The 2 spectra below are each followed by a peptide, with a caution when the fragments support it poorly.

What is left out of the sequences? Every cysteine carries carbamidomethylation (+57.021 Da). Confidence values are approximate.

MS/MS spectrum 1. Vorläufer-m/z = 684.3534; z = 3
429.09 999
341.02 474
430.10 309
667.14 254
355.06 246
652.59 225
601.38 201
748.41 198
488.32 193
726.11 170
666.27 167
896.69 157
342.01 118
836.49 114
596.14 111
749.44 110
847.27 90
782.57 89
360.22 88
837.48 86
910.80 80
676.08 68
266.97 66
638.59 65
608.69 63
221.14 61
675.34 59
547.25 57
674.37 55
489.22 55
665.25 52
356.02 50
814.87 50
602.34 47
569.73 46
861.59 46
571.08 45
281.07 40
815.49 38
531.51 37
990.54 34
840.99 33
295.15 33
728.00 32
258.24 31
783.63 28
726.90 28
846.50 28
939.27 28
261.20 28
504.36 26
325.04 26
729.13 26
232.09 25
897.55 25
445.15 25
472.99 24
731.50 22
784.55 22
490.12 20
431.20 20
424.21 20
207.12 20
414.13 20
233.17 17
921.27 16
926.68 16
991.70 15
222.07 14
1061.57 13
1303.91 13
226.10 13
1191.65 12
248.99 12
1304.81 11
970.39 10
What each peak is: nothing assigned
ID: none found
Observed mass: 2050.038 Da

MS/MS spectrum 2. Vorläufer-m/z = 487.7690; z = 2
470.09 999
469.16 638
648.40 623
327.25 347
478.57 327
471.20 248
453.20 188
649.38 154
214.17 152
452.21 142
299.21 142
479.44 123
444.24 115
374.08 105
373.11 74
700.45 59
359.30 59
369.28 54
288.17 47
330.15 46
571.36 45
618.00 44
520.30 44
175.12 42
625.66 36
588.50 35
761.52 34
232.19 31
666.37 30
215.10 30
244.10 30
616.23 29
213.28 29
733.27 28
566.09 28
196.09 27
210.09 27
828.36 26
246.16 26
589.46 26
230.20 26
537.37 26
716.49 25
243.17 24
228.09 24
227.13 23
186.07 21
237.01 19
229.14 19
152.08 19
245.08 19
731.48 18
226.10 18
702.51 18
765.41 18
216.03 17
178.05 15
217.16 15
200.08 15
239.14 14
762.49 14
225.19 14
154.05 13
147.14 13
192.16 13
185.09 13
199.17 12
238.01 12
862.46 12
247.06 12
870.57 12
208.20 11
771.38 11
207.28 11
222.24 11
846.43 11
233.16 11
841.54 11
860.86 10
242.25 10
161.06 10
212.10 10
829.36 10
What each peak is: {"648.40": "y5", "761.52": "y6 +I", "214.17": "b2 +[Formyl]-GQ", "327.25": "b3 +I", "537.37": "b5 +PL", "700.45": "b6 +Y", "828.36": "b7 +Q", "196.09": "b2-H2O", "520.30": "b5-NH3", "186.07": "a2", "299.21": "a3", "478.57": "precursor-H2O 2+", "649.38": "y5 M+1", "762.49": "y6 M+1", "829.36": "b7 M+1"}
ID: [Formyl]-GQIPLYQK
ID confidence: good, 85%
Alternative assignments: other (speculative, 15%)
Mods: formylation on the N-terminus | Calculated mass: 973.5233 Da | Observed mass: 973.523 Da

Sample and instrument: The specimen is from Saccharomyces cerevisiae. Proteolysis was carried out with trypsin. Mass spectrometer: Orbitrap Fusion. Fragment masses are of low resolution, good to about 0.5 m/z.